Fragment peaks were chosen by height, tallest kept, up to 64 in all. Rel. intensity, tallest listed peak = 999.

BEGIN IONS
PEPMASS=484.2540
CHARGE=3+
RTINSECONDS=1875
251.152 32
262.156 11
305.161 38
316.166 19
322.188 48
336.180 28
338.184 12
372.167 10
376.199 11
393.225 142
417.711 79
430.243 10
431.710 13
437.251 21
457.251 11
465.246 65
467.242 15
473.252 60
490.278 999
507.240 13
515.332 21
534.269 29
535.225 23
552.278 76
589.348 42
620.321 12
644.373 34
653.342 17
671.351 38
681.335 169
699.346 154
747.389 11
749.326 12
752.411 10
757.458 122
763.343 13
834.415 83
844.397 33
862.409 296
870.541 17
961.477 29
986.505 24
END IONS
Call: DVLHSFYVPAFR - probable, 90%; else DVIHSFYVPAFR - unlikely, 5%
Modified residues: none
Molecular formula: C70H99N17O17
Calculated monoisotopic mass: 1449.7405 Da
Matched intensity: 84%
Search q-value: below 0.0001
Order taken from the database: D1-H4, F11-R12
Peak labels, assuming the first:
ion	m/z
y2	322.188
y3	393.225
y4	490.278
y5	589.348
y6	752.411
y8	986.505
b4	465.246
b5	552.278
b6	699.346
b7	862.409
b7++	431.710
b8	961.477
y2-NH3	305.161
y3-NH3	376.199
y4-NH3	473.252
b5-H2O	534.269
b6-H2O	681.335
b7-H2O	844.397
a4	437.251
a6	671.351
a7	834.415
int. LH	251.152
int. PAF	316.166
int. LHS	338.184
int. HSF	372.167

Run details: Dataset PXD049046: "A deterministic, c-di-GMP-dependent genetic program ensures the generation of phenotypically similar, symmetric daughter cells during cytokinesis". Origin (species): Myxococcus xanthus. Sample details: material: cells; treatment: biotin 100 µM and cephalexin 35 µg/ml; time: 4 h; medium: 1% CTT liquid medium; extract: streptavidin enrichment of biotinylated proteins, on-bead tryptic digest. Digestion of the proteins employed trypsin. Setup: Orbitrap Exploris 480, HCD.